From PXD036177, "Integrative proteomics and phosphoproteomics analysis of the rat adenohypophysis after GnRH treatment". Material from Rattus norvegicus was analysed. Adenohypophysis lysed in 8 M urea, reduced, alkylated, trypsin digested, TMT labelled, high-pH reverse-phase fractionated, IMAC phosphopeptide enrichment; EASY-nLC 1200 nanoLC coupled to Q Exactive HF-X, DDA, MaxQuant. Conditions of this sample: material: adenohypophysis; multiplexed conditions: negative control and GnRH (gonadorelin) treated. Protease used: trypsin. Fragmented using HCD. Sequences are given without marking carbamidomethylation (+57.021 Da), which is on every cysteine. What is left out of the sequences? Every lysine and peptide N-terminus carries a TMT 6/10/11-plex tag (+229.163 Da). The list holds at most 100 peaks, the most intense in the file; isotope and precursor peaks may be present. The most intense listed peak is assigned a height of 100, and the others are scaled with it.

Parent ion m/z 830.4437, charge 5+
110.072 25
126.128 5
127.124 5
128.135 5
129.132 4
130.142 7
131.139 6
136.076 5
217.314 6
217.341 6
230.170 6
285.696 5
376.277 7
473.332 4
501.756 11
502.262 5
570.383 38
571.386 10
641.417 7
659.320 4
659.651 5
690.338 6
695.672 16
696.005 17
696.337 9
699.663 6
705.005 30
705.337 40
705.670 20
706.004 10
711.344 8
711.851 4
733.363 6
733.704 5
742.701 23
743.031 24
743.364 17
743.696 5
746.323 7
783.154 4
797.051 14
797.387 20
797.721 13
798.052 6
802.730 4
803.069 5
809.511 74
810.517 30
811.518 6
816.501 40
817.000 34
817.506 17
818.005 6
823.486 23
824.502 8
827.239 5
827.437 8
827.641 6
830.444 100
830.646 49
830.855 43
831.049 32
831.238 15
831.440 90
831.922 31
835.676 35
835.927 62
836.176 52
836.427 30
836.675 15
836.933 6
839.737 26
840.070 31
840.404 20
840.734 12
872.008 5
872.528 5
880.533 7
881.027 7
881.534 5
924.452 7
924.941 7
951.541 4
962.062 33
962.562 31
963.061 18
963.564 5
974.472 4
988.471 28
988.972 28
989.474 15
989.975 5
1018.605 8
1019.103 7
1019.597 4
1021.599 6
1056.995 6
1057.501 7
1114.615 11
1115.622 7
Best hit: GSIDREDGSFQGPTGNQHIYQPVGKPDPAAPPK, 0.99
Cleavages seen: 14 of 32
Protein: Focal adhesion kinase 1 (Ptk2, O35346)
Precursor neutral mass: 4147.182 Da
Residues the ladder does not order: G1-D7, G8-Q11, G12-N16, P22-K25, P26-D27, P28-A29
Assigned peaks:
- 110.07: imm(H)
- 126.13: tag reporter
- 127.12: tag reporter
- 128.14: tag reporter
- 129.13: tag reporter
- 130.14: tag reporter
- 131.14: tag reporter
- 136.08: imm(Y)
- 230.17: cleaved tag
- 285.70: y3++
- 376.28: y1
- 473.33: y2
- 501.76: b7++
- 502.26: b7++ 13C
- 570.38: y3
- 571.39: y3 13C
- 641.42: y4
- 705.01: b18+++
- 705.34: b18+++ 13C
- 705.67: b18+++ 13C2
- 706.00: b18+++ 13C3
- 711.34: b11++
- 711.85: b11++ 13C
- 742.70: b19+++
- 743.03: b19+++ 13C
- 743.36: b19+++ 13C2
- 743.70: b19+++ 13C3
- 797.05: b20+++
- 797.39: b20+++ 13C
- 797.72: b20+++ 13C2
- 798.05: b20+++ 13C3
- 809.51: y6
- 810.52: y6 13C
- 811.52: y6 13C2
- 816.50: y12++
- 817.00: y12++ 13C
- 817.51: y12++ 13C2
- 818.01: y12++ 13C3
- 823.49: int PVGKPD
- 830.44: parent^5
- 830.65: parent^5 13C
- 839.74: b21+++
- 840.07: b21+++ 13C
- 840.40: b21+++ 13C2
- 840.73: b21+++ 13C3
- 872.01: y13-NH3++
- 880.53: y13++
- 881.03: y13++ 13C
- 881.53: y13++ 13C2
- 924.45: b16++
- 962.06: y14++
- 962.56: y14++ 13C
- 963.06: y14++ 13C2
- 963.56: y14++ 13C3
- 988.47: b17++
- 988.97: b17++ 13C
- 989.47: b17++ 13C2
- 989.98: b17++ 13C3
- 1018.61: y15++
- 1019.10: y15++ 13C
- 1019.60: y15++ 13C2
- 1021.60: y8
- 1057.00: b18++
- 1057.50: b18++ 13C